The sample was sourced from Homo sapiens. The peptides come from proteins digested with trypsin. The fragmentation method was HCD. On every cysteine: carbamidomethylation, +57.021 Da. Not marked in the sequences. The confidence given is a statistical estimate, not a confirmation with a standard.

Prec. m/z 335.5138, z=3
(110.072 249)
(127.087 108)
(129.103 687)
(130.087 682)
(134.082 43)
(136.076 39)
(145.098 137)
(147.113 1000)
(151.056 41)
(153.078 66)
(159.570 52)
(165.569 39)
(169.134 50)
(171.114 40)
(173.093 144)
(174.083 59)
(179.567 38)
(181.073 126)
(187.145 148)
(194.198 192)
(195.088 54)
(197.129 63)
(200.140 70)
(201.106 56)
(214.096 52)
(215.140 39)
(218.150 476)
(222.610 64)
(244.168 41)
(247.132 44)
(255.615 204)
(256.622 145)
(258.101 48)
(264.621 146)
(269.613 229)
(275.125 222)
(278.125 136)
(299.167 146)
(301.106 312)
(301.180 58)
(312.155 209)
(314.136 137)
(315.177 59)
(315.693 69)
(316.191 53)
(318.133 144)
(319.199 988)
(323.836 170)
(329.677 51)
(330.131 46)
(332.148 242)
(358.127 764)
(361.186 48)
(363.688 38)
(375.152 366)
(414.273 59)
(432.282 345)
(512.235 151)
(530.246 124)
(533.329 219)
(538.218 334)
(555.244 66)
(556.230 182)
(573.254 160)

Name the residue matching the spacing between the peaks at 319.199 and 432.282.
The gap comes to 113.083. The residue that fits is leucine or isoleucine (L/I), residue mass 113.084.

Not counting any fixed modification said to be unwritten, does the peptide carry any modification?
Yes, namely carbamylation on the N-terminus.

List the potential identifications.
(carb)-HHGPTITAK [99%]

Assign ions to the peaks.
y(1) at 147.113 | y(3) at 319.199 | y(1)-H2O at 129.103 | y(1)-NH3 at 130.087 | y(2) at 218.150 | b(3) at 375.152 | y(4) at 432.282 | imm. H at 110.072 | y(5) at 533.329 | b(5) at 573.254 | internal TI-CO at 187.145 | internal TA at 173.093 | b(2) at 318.133 | internal TA-CO at 145.098 | b(5)-H2O 2+ at 278.125 | b(1) at 181.073 | y(2)-H2O at 200.140 | y(6) 2+ at 315.693 | a(1) at 153.078 | b(5)-H2O at 555.244 | internal TI-H2O at 197.129 | y(4)-H2O at 414.273 | internal HG at 195.088 | b(2) 2+ at 159.570 | internal TI at 215.140

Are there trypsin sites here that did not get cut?
None present.

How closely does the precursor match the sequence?
We calculate m/z 335.5139, so the error is -0.4 ppm.